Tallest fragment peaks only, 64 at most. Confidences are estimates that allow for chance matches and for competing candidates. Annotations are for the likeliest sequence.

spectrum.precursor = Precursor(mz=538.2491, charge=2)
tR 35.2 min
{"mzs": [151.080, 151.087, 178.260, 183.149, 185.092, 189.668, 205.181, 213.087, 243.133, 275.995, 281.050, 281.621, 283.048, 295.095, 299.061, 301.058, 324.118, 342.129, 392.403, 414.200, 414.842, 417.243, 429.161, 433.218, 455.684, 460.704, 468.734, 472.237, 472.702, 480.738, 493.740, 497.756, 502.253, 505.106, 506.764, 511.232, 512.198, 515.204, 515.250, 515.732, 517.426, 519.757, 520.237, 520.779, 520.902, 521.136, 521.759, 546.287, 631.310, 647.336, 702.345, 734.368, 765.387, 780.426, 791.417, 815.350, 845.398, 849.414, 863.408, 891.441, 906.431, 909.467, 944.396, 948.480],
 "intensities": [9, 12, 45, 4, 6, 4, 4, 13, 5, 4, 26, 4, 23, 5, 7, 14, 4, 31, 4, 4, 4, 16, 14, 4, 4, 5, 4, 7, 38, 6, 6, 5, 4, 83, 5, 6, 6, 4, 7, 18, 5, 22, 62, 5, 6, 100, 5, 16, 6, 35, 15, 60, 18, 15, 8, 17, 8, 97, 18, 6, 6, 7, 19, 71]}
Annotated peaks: 185.092: a2 | 213.087: b2 | 243.133: y2-H2O | 324.118: b3-H2O | 342.129: b3 | 417.243: y3 | 429.161: b4 | 472.702: b8²⁺ | 480.738: y8²⁺ | 512.198: b5-H2O | 546.287: y4 | 647.336: y5 | 734.368: y6 | 815.350: b7 | 845.398: y7-H2O | 863.408: y7 | 944.396: b8
Suggested sequence: DPESTEREL
Match probability: 99%
Runners-up: none
PTMs: none; Calculated monoisotopic mass: 1074.4829 Da; Mass error: +0.7 ppm; Intensity explained: 28%; Cleavages seen: 8 of 8; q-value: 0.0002; Measured neutral mass: 1074.484 Da; Order not fixed by the main ion series: none
Likely also present: KVFAGYYTK [z=2] - 631.310: y5 | 702.345: y6 | 849.414: y7 | 948.480: y8

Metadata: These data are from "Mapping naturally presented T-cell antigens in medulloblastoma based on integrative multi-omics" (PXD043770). The specimen is from Homo sapiens. Experimental condition: material: brain tumor tissue; clinical group: medulloblastoma; extract: HLA class I immunoprecipitation (W6/32). Undigested sample; no protease applied. Data were collected with CID fragmentation on Orbitrap Fusion Lumos.